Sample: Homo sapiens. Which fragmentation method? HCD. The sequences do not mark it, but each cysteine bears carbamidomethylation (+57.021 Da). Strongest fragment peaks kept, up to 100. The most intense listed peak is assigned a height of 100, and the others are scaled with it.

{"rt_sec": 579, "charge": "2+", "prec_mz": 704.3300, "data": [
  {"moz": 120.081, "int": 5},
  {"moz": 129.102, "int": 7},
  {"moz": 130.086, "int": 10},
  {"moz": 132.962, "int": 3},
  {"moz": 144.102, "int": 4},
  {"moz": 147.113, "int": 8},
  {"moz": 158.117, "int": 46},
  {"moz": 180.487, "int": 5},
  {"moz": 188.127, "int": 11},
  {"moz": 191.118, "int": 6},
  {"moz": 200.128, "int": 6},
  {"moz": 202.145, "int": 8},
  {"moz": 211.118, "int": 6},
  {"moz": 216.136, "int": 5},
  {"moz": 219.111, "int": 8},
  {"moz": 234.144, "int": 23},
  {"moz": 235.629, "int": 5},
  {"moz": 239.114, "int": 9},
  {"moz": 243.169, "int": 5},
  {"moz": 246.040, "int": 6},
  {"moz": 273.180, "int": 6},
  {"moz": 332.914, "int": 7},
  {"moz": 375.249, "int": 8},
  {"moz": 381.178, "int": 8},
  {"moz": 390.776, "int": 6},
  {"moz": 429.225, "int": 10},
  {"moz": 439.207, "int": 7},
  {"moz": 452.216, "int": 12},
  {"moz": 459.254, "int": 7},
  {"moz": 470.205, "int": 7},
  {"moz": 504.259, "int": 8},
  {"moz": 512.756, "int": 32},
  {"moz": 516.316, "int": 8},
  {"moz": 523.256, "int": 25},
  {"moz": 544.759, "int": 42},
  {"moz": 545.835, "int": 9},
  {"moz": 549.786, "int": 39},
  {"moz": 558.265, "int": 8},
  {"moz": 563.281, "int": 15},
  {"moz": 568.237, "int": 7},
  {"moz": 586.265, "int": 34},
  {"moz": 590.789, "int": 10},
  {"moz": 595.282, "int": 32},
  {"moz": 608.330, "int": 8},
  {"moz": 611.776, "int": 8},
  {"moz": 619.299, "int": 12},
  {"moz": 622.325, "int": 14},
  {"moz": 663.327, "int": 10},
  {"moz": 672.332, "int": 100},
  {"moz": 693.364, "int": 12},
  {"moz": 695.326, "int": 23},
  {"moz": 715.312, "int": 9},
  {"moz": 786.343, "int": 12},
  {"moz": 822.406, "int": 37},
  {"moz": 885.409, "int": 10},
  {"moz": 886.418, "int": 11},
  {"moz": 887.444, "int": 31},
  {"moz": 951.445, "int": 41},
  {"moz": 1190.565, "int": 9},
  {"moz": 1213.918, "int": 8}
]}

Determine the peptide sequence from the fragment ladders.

For precursor m/z 704.3300 and charge 2+: neutral mass 1406.645 Da.

y ladder as read from the C-terminus, with water plus a proton (19.018) as the base:
y1 147.113: +128.095 = K
y2 234.144: +87.031 = S
y3 381.178: +147.034 = M(+15.99)
y4 452.216: +71.038 = A
y5 523.256: +71.040 = A
y6 622.325: +99.069 = V
y7 693.364: +71.039 = A
y8 822.406: +129.042 = E
y9 951.445: +129.039 = E
Remainder from the last y ion to MH+: 456.21 = an open gap

b ladder, starting at 1.007 for a proton, read from the N-terminus:
b2 219.111: +218.104 = a gap that fits A + F (order open)
b? 586.265: +367.154 = an open gap
b? 715.312: +129.047 = E
b? 786.343: +71.031 = A
b? 885.409: +99.066 = V

From b 219.111, y 951.445 and the neutral mass: 238.10 = a gap that fits H + T (order open)

Combined: <218.104><238.10>EEAVAAM[Oxidation]SK. These steps give only the mass of each gap.

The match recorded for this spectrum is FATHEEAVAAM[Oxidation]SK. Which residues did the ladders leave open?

218.104: FA, 218.106 by calculation
238.10: TH, 238.107 by calculation
The peptide's calculated mass is 1406.650 Da.

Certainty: 0.99
Peak identities:
120.081 imm. F
129.102 y1-H2O+
130.086 y1-NH3+
147.113 y1+
191.118 a2+
211.118 int. TH-CO
216.136 y2-H2O+
219.111 b2+
234.144 y2+
239.114 int. TH
381.178 y3+
439.207 b4-H2O+
452.216 y4+
459.254 y5-CH4SO+
512.756 y10-CH4SO++
523.256 y5+
544.759 y10++
558.265 a5+
563.281 y11-CH4SO++
586.265 b5+
595.282 y11++
622.325 y6+
672.332 parent-CH4SO++
693.364 y7+
695.326 parent-H2O++
715.312 b6+
786.343 b7+
822.406 y8+
885.409 b8+
886.418 b8+ iso1
887.444 y9-CH4SO+
951.445 y9+